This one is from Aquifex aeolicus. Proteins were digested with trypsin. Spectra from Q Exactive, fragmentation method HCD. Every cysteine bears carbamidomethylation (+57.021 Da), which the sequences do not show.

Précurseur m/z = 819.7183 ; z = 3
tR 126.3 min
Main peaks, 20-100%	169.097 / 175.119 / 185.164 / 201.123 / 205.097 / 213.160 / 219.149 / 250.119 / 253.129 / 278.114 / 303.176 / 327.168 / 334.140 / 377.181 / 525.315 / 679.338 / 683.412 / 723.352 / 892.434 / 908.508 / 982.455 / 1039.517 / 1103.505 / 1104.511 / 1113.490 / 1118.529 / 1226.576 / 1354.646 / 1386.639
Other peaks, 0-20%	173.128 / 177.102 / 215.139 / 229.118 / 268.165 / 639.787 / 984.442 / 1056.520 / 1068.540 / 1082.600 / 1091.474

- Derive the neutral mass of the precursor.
  With 1.00728 as the proton mass, (m/z − 1.00728) × 3 = 2456.133 Da.

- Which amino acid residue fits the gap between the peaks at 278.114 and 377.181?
  Gap: 99.067 | Match: valine (V) | Residue mass: 99.068

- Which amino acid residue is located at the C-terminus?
  R = arginine.

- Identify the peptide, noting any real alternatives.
  NYVLYEYGTGAIMCVPAHDQR
How sure: 99%
Also possible: -

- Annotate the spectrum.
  {"723.35": "y6+", "377.18": "b3+", "278.11": "b2+", "250.12": "a2+", "1113.49": "y9+", "303.18": "y2+", "982.46": "y8+", "175.12": "y1+", "1103.51": "b9+", "1354.65": "y12+", "1226.58": "y10+", "268.17": "internal-VPA", "984.44": "y17++"}

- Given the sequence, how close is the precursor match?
  The expected m/z is 819.7157, making the error +3.2 ppm.

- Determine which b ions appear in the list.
  b2, b3 and b9.